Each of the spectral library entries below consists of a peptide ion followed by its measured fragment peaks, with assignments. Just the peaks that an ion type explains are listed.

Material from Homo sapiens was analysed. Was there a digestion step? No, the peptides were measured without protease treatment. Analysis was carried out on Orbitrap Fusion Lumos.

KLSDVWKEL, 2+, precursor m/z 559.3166
102.055	2 "immonium E"
132.102	3 "y1"
159.092	3 "immonium W"
242.187	4 "b2"
243.135	17 "y2-H2O"
261.145	3 "y2"
389.241	7 "y3"
444.247	4 "b4"
488.216	4 "SDVW internal"
543.316	6 "b5"
575.321	5 "y4"
674.390	3 "y5"
701.402	5 "a6"
729.397	15 "b6"
789.420	2 "y6"
857.491	13 "b7"
858.447	11 "y7-H2O"
876.450	20 "y7"
958.539	5 "a8"
968.523	9 "b8-H2O"
971.522	2 "y8-H2O"
986.534	25 "b8"
989.534	13 "y8"
1117.629	100 "parent"
Confidence: 99%

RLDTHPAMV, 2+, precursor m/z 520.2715
110.072	2 "immonium H"
249.128	8 "y2"
300.139	5 "PAM internal"
385.221	7 "b3"
417.218	16 "y4"
595.334	7 "a5"
623.328	75 "b5"
720.381	11 "b6"
763.426	24 "a7"
791.419	90 "b7"
894.464	8 "a8"
922.459	36 "b8"
1039.538	100 "parent"
Confidence: 98%

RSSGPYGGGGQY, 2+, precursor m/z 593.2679
101.071	6 "immonium Q"
115.051	4 "GG internal"
136.076	15 "immonium Y"
182.082	29 "y1"
186.088	12 "GQ internal"
229.094	5 "GGGG internal"
243.110	7 "GGQ internal"
244.142	3 "b2"
292.131	9 "y2-H2O"
293.115	23 "y2-NH3"
300.132	5 "GGGQ internal"
310.141	5 "y2"
331.174	4 "b3"
350.136	16 "y3-NH3"
353.171	6 "b7^2"
388.196	11 "b4"
407.158	8 "y4-NH3"
464.179	3 "y5-NH3"
485.249	5 "b5"
521.202	8 "y6-NH3"
538.228	8 "y6"
620.318	20 "a6"
648.313	75 "b6"
677.340	3 "a7"
705.335	46 "b7"
734.361	4 "a8"
762.357	72 "b8"
791.384	12 "a9"
798.346	4 "y8"
819.379	85 "b9"
848.405	15 "a10"
858.389	4 "b10-H2O"
876.400	72 "b10"
976.464	26 "a11"
986.445	12 "b11-H2O"
1004.458	100 "b11"
Confidence: 99%

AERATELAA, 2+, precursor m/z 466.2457
102.055	2 "immonium E"
143.082	2 "y2-H2O"
157.134	2 "LA-CO internal"
161.093	21 "y2"
173.093	2 "a2"
185.129	3 "LA internal"
201.088	1 "b2"
357.190	1 "b3"
428.227	2 "b4"
529.275	4 "b5"
630.323	7 "a6"
640.308	6 "b6-H2O"
658.318	90 "b6"
743.408	28 "a7"
753.392	6 "b7-H2O"
771.403	100 "b7"
814.445	8 "a8"
842.440	22 "b8"
Confidence: 99%

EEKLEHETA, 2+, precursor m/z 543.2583
102.055	12 "a1"
110.072	4 "immonium H"
173.093	5 "y2-H2O"
191.103	29 "y2"
231.098	16 "a2"
241.083	6 "b2-H2O"
259.093	6 "b2"
267.110	7 "EH internal"
302.136	7 "y3-H2O"
320.147	4 "y3"
457.206	16 "y4"
482.263	11 "b4-H2O"
500.273	4 "b4"
508.289	4 "KLEH internal"
509.237	6 "LEHE internal"
568.238	5 "y5-H2O"
586.249	10 "y5"
611.305	10 "b5-H2O"
681.323	6 "y6-H2O"
699.333	20 "y6"
738.381	19 "a6"
748.365	65 "b6-H2O"
766.376	25 "b6"
809.419	12 "y7-H2O"
827.429	48 "y7"
867.422	14 "a7"
877.408	100 "b7-H2O"
895.419	41 "b7"
938.460	11 "y8-H2O"
956.473	15 "y8"
978.456	75 "b8-H2O"
996.468	30 "b8"
1085.513	97 "parent"
Confidence: 99%

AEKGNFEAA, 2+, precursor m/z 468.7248
102.055	21 "immonium E"
120.081	17 "immonium F"
161.093	57 "y2"
173.093	14 "a2"
201.088	16 "b2"
249.124	2 "FE-CO internal"
272.125	3 "y3-H2O"
277.119	9 "FE internal"
319.141	4 "GNF internal"
379.679	4 "b7-H2O^2"
386.205	2 "b4"
447.237	7 "KGNF internal"
448.184	6 "GNFE internal"
482.237	3 "b5-H2O"
483.222	8 "b5-NH3"
500.248	19 "b5"
619.322	53 "a6"
629.306	5 "b6-H2O"
630.291	23 "b6-NH3"
647.317	85 "b6"
718.355	7 "y7-H2O"
736.365	18 "y7"
748.366	36 "a7"
758.350	11 "b7-H2O"
759.335	35 "b7-NH3"
776.360	100 "b7"
819.402	5 "a8"
829.386	3 "b8-H2O"
830.372	7 "b8-NH3"
847.397	15 "b8"
865.408	4 "y8"
Confidence: 99%